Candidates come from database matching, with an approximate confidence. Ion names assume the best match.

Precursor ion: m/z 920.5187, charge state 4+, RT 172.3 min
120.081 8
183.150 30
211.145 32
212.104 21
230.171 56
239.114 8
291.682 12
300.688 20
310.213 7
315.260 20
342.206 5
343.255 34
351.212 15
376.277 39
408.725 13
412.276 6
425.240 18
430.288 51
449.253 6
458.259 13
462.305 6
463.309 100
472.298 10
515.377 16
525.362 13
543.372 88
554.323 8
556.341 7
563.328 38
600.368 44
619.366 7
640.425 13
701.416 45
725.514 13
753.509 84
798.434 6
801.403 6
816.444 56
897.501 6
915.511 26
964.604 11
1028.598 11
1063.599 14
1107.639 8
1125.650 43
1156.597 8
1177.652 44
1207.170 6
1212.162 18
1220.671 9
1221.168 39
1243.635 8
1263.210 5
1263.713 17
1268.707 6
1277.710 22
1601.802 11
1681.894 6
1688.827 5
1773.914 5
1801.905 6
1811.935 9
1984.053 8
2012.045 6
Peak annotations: F immonium at 120.081; int(LP-CO) at 183.150; int(LP) at 211.145; int(PN) at 212.104; tag ion at 230.171; int(TH) at 239.114; y(3)-H2O++ at 291.682; y(3)++ at 300.688; int(PLV) at 310.213; a(1)+ at 315.260; y(4)-H2O++ at 342.206; b(1)+ at 343.255; y(4)++ at 351.212; y(1)+ at 376.277; y(5)++ at 408.725; b(2)-H2O+ at 412.276; int(PLVD) at 425.240; b(2)+ at 430.288; y(6)-H2O++ at 449.253; y(6)++ at 458.259; y(2)+ at 463.309; a(3)+ at 515.377; b(3)-H2O+ at 525.362; b(3)+ at 543.372; y(8)-H2O++ at 554.323; y(8)++ at 563.328; y(3)+ at 600.368; b(4)+ at 640.425; y(4)+ at 701.416; a(5)+ at 725.514; b(5)+ at 753.509; y(5)-H2O+ at 798.434; y(5)+ at 816.444; y(6)-H2O+ at 897.501; y(6)+ at 915.511; b(7)+ at 964.604; y(7)+ at 1028.598; b(17)++ at 1063.599; y(8)-H2O+ at 1107.639; y(8)+ at 1125.650; b(19)++ at 1177.652; b(20)-H2O++ at 1212.162; b(20)++ at 1221.168; b(10)-NH3+ at 1268.707; b(21)++ at 1277.710
Putative peptide: (+229.16)-ISLPLPNFSSLNLRETNLDSLPLVDTHSK(+229.16)
P(correct): 99%
Modifications: a TMT 6/10/11-plex tag on the N-terminus and a TMT 6/10/11-plex tag on K29 | Molecular formula: C159[13C]8H274N40[15N]2O50 | Calculated monoisotopic mass: 3678.0398 Da | Precursor error: +1.6 ppm | Bonds covered: 17 of 28 | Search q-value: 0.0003 | Protein: Vimentin (VIM, P08670) | Location: 411-439 | Precursor neutral mass: 3678.046 Da | Stretches of unproven order: P6-N7, F8-N17, L18-D19

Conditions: The biological source of the sample is Homo sapiens. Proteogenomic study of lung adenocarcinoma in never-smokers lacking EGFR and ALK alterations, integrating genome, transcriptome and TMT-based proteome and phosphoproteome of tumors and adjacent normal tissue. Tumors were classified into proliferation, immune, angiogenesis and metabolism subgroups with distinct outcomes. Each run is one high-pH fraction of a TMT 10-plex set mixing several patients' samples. Sample details: material: lung tissue; clinical group: never-smoker lung adenocarcinoma without EGFR or ALK alteration; extract: tryptic peptides, high-pH reversed-phase fraction, global proteome; fraction: 23. The protein sample was treated with trypsin for digestion. Instrument = Q Exactive; fragmentation = HCD.